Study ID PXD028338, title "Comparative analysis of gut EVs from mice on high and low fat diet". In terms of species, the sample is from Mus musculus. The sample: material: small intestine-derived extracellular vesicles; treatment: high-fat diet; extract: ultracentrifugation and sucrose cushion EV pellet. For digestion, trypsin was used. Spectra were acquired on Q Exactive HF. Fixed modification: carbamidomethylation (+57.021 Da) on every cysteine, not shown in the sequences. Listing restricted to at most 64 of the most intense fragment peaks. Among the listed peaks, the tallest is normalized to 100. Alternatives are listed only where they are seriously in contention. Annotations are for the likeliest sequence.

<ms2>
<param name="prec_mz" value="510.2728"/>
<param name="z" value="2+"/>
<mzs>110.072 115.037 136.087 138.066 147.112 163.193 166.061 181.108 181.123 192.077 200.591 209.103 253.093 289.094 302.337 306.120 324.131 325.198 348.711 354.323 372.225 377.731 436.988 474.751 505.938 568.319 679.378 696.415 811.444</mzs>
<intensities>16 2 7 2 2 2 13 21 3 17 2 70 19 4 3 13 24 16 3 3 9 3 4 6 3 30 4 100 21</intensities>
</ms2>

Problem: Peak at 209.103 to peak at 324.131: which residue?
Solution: A residue mass of 115.027, that of aspartate (D), matches the observed gap of 115.028.

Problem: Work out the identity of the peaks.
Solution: {"147.112": "y1 +K", "372.225": "y4 +PGA", "696.415": "y7 +PAR", "348.711": "y7^2", "811.444": "y8 +D", "474.751": "y9^2 +H", "209.103": "b2 +AH", "324.131": "b3 +D", "306.120": "b3-H2O", "181.108": "a2", "253.093": "int(HD)", "325.198": "int(PAR)", "110.072": "imm(H)"}

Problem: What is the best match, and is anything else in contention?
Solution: AHDPARPGAK (almost certain)

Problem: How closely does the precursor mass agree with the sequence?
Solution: The error is +0.2 ppm relative to the theoretical m/z of 510.2727.

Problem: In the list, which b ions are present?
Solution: b2 and b3.

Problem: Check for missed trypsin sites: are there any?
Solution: It has none.